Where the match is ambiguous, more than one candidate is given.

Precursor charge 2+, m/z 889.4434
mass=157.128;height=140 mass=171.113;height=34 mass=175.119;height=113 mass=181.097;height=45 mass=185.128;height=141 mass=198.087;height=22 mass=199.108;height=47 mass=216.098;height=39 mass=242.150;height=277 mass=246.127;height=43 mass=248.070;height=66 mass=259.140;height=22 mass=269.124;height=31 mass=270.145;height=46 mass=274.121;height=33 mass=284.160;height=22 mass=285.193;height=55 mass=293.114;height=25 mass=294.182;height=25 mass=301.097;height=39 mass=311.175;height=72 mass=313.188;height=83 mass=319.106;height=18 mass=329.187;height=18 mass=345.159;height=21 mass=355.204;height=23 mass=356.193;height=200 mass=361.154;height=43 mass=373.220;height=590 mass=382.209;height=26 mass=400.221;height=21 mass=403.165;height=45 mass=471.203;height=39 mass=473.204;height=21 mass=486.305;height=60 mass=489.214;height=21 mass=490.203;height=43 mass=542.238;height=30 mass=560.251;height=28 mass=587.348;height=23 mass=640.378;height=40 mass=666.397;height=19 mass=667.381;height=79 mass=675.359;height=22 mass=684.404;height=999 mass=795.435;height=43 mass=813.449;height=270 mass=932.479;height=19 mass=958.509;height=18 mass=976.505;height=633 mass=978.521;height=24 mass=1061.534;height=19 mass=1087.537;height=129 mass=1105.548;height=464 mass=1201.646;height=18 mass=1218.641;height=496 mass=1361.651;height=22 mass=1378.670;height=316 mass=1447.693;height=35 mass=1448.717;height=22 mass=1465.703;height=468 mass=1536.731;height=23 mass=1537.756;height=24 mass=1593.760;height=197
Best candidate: ALGASC(cam)LEYEPTIPTR
Confidence: firm, 99%
Modifications: carbamidomethylation on C6
Elemental formula: C77H124N20O26S
Error: +0.3 ppm
Explained intensity: 90%
Cleavages seen: 13 of 15
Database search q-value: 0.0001
Order taken from the database: A1-L2, P14-T15
Ions assigned: 175.119: y1 +R | 373.220: y3 +PT | 486.305: y4 +I | 587.348: y5 +T | 684.404: y6 +P | 813.449: y7 +E | 976.505: y8 +Y | 1105.548: y9 +E | 1218.641: y10 +L | 1378.670: y11 +C(cam) | 1465.703: y12 +S | 1536.731: y13 +A | 1593.760: y14 +G | 185.128: b2 +AL | 242.150: b3 +G | 313.188: b4 +A | 400.221: b5 +S | 560.251: b6 +C(cam) | 259.140: y2-NH3 | 356.193: y3-NH3 | 666.397: y6-H2O | 667.381: y6-NH3 | 795.435: y7-H2O | 958.509: y8-H2O | 1087.537: y9-H2O | 1361.651: y11-NH3 | 1447.693: y12-H2O | 382.209: b5-H2O | 542.238: b6-H2O | 285.193: a4 | 171.113: internal LG | 181.097: internal PT-H2O | 198.087: internal GAS-H2O | 199.108: internal PT | 216.098: internal GAS | 246.127: internal C(cam)L-CO | 248.070: internal SC(cam) | 274.121: internal C(cam)L | 293.114: internal EY | 301.097: internal ASC(cam)-H2O | 319.106: internal ASC(cam) | 361.154: internal SC(cam)L | 403.165: internal C(cam)LE

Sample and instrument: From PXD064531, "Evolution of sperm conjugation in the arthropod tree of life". Protease for the digest: trypsin. Spectra were acquired on Orbitrap Fusion Lumos.